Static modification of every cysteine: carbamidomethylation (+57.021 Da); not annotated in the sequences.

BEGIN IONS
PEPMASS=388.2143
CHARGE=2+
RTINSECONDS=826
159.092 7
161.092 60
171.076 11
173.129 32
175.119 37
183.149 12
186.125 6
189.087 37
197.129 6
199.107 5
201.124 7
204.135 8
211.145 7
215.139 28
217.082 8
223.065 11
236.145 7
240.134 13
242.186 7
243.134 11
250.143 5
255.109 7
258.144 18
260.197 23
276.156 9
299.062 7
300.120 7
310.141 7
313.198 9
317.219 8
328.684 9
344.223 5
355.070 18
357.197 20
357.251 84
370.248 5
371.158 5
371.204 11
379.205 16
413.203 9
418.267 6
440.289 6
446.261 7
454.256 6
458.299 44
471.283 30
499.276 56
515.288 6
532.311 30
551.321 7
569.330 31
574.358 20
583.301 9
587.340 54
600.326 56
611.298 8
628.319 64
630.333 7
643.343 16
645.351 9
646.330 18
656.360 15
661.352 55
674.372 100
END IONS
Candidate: TSETPLK
How sure: 99%
Modifications: none; Elemental formula: C33H58N8O13; Calculated mass: 774.4123 Da; Mass error: +2.2 ppm; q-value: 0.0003; Taxon: Aquifex aeolicus; Order not shown by the fragments: L6-K7
Peak identities:
y2: 260.197
y3: 357.251
y4: 458.299
y5: 587.340
y6: 674.372
b2: 189.087
y2-H2O: 242.186
y4-H2O: 440.289
y5-H2O: 569.330
y6-H2O: 656.360
y6-H2O(2+): 328.684
b2-H2O: 171.076
b3-H2O: 300.120
a2: 161.092
p-H2O(2+): 379.205

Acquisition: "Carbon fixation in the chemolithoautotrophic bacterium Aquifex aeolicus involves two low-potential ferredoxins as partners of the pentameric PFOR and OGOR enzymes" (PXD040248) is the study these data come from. The biological material was derived from Aquifex aeolicus. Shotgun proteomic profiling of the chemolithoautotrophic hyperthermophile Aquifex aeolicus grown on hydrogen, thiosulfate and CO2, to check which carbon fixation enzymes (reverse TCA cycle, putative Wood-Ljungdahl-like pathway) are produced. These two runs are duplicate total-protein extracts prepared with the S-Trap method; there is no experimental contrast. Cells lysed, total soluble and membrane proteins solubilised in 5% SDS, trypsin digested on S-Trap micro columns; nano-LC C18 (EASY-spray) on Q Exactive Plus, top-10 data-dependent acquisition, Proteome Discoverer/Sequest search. The sample: strain: VF5; material: cells; medium: SME mineral medium with H2/CO2 and thiosulfate; time: late exponential phase; extract: soluble fraction. Enzyme: trypsin. MS2 fragmentation method: HCD.